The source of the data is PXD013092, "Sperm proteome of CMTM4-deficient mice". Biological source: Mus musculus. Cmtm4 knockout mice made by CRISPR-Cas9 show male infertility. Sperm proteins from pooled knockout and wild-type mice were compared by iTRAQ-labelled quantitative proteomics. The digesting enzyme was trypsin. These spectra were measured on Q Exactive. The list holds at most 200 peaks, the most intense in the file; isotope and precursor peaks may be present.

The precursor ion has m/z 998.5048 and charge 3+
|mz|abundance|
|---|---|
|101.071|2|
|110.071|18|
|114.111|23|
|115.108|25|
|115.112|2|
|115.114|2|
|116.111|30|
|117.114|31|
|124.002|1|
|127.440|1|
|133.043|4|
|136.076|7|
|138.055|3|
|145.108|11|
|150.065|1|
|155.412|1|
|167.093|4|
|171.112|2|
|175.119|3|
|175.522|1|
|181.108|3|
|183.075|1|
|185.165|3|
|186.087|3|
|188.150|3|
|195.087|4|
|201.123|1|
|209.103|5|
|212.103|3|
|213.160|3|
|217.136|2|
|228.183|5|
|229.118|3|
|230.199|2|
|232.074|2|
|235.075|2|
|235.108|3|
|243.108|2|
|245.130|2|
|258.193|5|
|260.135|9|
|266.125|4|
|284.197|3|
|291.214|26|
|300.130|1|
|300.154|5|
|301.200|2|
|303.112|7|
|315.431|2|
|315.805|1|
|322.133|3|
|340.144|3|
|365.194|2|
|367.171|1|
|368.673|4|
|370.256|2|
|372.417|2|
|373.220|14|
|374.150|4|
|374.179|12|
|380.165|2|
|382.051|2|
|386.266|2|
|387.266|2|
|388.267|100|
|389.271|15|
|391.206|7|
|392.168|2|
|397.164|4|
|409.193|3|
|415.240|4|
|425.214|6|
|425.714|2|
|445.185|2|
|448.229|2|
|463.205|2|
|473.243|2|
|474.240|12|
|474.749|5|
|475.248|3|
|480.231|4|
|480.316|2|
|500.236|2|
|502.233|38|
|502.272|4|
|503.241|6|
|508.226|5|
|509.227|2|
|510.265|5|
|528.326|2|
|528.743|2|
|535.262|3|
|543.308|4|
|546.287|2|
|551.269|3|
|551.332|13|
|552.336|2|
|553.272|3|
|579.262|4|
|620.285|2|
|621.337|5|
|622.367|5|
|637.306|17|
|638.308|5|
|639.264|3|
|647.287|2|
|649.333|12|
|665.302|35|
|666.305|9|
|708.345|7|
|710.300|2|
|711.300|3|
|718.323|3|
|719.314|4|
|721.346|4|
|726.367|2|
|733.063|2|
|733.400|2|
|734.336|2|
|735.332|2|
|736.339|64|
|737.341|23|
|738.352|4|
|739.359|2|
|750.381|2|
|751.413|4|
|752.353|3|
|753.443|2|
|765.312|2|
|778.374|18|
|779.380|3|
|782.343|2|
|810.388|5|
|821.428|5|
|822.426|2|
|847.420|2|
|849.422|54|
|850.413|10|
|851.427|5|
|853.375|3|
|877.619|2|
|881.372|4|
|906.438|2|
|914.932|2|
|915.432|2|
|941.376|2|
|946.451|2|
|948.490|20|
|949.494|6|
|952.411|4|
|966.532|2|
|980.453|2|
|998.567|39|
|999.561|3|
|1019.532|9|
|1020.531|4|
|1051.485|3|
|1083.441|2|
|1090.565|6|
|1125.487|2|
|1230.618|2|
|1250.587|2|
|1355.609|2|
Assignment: [+144.1021]-DGGQYALVAAC[+57.0215]AAGGQGHAMIVEAYPK[+144.1021]
Estimated confidence: strong, 90%
Formula: C125[13C]6H205N35[15N]2O39S2
Theoretical neutral mass: 2992.4779 Da
Mass error: +4.9 ppm
Backbone bonds with an ion: 16 of 26
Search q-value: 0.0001
Species: Mus musculus
Measured neutral mass: 2992.493 Da
Peak identities: y1 +K[+144.1021] = 291.21 | y2 +P = 388.27 | y3 +Y = 551.33 | y4 +A = 622.37 | y5 +E = 751.41 | b1 +[+144.1021]-D = 260.14 | b3 +GG = 374.18 | b4 +Q = 502.23 | b5 +Y = 665.30 | b6 +A = 736.34 | b7 +L = 849.42 | b8 +V = 948.49 | b9 +A = 1019.53 | b10 +A = 1090.57 | b11 +C[+57.0215] = 1250.59 | b18++ = 914.93 | y2-H2O = 370.26 | b5-H2O = 647.29 | b6-H2O = 718.32 | b6-NH3 = 719.31 | a4 = 474.24 | a5 = 637.31 | a6 = 708.35 | a7 = 821.43 | int GH-CO = 167.09 | int VA = 171.11 | int HA-CO = 181.11 | int LV-CO = 185.17 | int GQ = 186.09 | int GH = 195.09 | int VE-CO = 201.12 | int HA = 209.10 | int LV = 213.16 | int MI-CO = 217.14 | int VE = 229.12 | int AC[+57.0215] = 232.07 | int YA = 235.11 | int GGQ = 243.11 | int MI = 245.13 | int GHA = 266.13 | int ALV = 284.20 | int GGQG = 300.13 | int VEA = 300.15 | int AAC[+57.0215] = 303.11 | int HAM = 340.14 | int AAC[+57.0215]A = 374.15 | int GQGH = 380.17 | int GHAM = 397.16 | int AMIV = 415.24 | int MIVE = 473.24 | imm(Q) = 101.07 | imm(H) = 110.07 | imm(C(cam)) = 133.04 | imm(Y) = 136.08 | intact tag = 145.11 | tag reporter = 114.11 | tag reporter = 115.11 | tag reporter = 115.11 | tag reporter = 115.11 | tag reporter = 116.11 | tag reporter = 117.11 | y2 isotope = 389.27 | a4 isotope = 475.25 | b4 isotope = 503.24 | y3 isotope = 552.34 | a5 isotope = 638.31 | b5 isotope = 666.31 | b6 isotope = 737.34 | a7 isotope = 822.43 | b18++ isotope = 915.43 | b8 isotope = 949.49 | b9 isotope = 1020.53